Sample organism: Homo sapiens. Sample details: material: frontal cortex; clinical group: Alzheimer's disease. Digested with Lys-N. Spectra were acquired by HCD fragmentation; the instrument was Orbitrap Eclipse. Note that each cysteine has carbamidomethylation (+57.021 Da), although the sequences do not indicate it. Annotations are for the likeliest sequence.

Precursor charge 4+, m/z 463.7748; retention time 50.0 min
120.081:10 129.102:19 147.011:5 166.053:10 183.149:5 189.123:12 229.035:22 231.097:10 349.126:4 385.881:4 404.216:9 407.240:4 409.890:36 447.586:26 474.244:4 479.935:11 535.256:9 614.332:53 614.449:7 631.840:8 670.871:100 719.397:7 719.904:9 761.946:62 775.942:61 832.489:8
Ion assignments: 670.871 [b12++]; 775.942 [b14++]; 614.332 [b11++]; 409.890 [b11+++]; 447.586 [b12+++]; 189.123 [y2+]; 479.935 [b13+++]; 719.904 [b13++ isotope]; 832.489 [b15++]; 719.397 [b13++]
Leading candidate: KVRTASGQRQDLPILVA
ID confidence: highly likely, 90%
Modifications: none; Molecular formula: C80H142N26O24; Calculated monoisotopic mass: 1851.0690 Da; Matched intensity: 63%; Bonds covered: 5 of 16; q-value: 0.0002; Source protein: Neurocan core protein (NCAN, O14594); Position in protein: 80-96; Observed mass: 1851.070 Da